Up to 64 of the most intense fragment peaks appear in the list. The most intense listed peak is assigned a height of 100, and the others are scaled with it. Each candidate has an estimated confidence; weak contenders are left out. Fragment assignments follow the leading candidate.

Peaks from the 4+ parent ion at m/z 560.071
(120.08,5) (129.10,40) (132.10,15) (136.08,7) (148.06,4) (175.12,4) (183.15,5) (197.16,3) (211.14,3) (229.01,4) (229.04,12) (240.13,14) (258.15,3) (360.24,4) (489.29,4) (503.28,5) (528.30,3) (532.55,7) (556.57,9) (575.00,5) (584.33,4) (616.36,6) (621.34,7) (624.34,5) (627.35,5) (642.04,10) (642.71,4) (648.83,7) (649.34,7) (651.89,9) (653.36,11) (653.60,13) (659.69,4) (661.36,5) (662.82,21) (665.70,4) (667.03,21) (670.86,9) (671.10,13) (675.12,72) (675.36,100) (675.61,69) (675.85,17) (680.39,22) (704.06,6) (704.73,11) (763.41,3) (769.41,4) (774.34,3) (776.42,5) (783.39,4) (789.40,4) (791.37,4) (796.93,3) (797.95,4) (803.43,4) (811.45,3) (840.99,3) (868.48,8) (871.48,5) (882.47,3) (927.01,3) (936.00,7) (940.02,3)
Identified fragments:
132.10 → y1
240.13 → b2-H2O
258.15 → b2
584.33 → b17(3+)
627.35 → b12(2+)
675.85 → b13-H2O(2+)
797.95 → b15(2+)
840.99 → y16-H2O(2+)
940.02 → b18(2+)
Proposed sequence: KEPIAASTNRGKDLIGVQNLL, probability 90%
Calculated monoisotopic mass: 2236.2539 Da | Intensity explained: 10% | Bonds covered: 6 of 20 | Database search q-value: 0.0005 | Protein match: Spectrin alpha chain, non-erythrocytic 1 (SPTAN1, Q13813) | Location: 803-823 | Organism: Homo sapiens | Measured neutral mass: 2236.255 Da

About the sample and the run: Sample origin: Homo sapiens. Proteins were subjected to digestion with Lys-N. Fragmentation: HCD; instrument: Orbitrap Eclipse.